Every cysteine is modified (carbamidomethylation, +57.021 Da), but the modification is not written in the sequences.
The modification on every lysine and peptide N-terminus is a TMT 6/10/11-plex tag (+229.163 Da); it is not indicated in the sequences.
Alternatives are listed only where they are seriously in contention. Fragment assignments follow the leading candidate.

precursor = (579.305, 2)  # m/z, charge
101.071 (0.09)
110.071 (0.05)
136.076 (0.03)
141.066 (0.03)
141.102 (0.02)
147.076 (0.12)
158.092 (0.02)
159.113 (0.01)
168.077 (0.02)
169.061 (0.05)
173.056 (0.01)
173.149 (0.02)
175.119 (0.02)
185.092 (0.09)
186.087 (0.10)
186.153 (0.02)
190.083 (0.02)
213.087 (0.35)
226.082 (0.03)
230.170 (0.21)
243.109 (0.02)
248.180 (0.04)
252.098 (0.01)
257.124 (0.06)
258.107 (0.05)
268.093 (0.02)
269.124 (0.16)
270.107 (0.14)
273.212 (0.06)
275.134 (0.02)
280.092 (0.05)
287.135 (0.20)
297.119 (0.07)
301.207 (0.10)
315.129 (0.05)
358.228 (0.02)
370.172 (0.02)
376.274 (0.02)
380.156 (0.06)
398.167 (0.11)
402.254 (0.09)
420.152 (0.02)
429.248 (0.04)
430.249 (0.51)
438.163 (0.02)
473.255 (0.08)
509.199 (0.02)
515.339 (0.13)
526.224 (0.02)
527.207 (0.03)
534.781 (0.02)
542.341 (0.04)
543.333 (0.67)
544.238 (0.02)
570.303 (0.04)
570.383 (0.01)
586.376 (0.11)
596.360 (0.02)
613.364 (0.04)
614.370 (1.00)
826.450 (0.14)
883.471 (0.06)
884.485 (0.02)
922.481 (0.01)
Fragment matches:
- 101.071: imm Q
- 147.076: y2
- 158.092: internal GQ-CO
- 173.056: internal DG
- 185.092: internal PD-CO
- 186.087: internal GQ
- 213.087: internal PD
- 230.170: whole tag
- 243.109: internal GQG
- 257.124: y3-H2O
- 258.107: y3-NH3
- 270.107: internal PDG
- 273.212: a1
- 275.134: y3
- 301.207: b1
- 315.129: y4-NH3
- 398.167: internal PDGQ
- 402.254: a2
- 430.249: b2
- 515.339: a3
- 526.224: y6-H2O
- 527.207: y6-NH3
- 543.333: b3
- 544.238: y6
- 570.303: prec-H2O^2+
- 586.376: a4
- 596.360: b4-H2O
- 614.370: b4
- 826.450: b6
- 883.471: b7
Rank 1: AELAPDGQGA [high, 99%]
Modifications: only the fixed ones; Monoisotopic mass: 1156.5927 Da; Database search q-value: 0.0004; Precursor neutral mass: 1156.595 Da; Order not shown by the fragments: P5-D6, G9-A10

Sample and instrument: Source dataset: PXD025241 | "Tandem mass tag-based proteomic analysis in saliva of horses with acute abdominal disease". Organism(s): Equus caballus. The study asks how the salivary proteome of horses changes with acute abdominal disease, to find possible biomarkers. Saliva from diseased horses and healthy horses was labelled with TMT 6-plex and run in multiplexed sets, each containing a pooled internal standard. The sample: material: saliva; mixed conditions: acute abdominal disease and healthy horses with pooled internal standard. Cleaved with trypsin. Spectra were acquired on Q Exactive Plus.